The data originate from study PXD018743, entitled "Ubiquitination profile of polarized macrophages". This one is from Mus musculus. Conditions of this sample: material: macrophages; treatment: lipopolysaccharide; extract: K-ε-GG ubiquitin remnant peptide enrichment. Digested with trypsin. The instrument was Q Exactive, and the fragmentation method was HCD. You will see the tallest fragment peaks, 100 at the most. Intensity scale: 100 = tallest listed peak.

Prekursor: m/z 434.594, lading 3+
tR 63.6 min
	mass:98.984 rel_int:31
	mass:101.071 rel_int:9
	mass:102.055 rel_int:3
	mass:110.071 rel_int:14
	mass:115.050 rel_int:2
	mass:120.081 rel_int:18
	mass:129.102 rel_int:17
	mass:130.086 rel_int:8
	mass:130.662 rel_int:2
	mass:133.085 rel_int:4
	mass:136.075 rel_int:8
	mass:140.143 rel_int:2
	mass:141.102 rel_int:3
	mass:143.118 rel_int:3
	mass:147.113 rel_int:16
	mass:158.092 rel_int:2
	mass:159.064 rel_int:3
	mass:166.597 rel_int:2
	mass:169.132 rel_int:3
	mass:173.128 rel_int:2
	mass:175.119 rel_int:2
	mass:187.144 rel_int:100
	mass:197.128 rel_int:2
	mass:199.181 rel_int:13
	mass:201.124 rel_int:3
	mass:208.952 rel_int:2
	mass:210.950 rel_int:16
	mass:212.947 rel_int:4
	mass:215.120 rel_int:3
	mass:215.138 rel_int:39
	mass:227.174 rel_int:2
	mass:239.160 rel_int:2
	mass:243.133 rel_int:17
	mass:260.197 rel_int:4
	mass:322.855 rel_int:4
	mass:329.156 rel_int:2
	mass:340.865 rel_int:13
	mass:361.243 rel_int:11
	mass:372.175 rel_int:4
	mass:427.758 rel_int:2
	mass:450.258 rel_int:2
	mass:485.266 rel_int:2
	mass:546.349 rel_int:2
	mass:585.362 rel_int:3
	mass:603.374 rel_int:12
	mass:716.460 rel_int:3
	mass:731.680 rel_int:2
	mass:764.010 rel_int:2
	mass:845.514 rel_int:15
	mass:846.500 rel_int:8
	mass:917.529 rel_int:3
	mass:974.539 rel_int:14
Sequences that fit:
1. TLIEELK[GG]TLK (99%)
Elemental formula: C58H104N14O19; Calculated mass: 1300.7602 Da; Share of listed intensity explained: 61%; Bond coverage: 8 of 9; Protein's organism: Mus musculus; Precursor neutral mass: 1300.760 Da; Residues whose order the peaks leave open: T1-L2
Matched peaks:
ion	m/z
y1 +K	147.113
y2 +L	260.197
y3 +T	361.243
y4 +K[GG]	603.374
y5 +L	716.460
y6 +E	845.514
y7 +E	974.539
b2 +TL	215.138
y1-H2O	129.102
y1-NH3	130.086
y4-H2O	585.362
b2-H2O	197.128
a2	187.144
internal LI-CO	199.181
internal LI	227.174
internal IE	243.133
internal IEE	372.175
internal ELK[GG]	485.266
imm E	102.055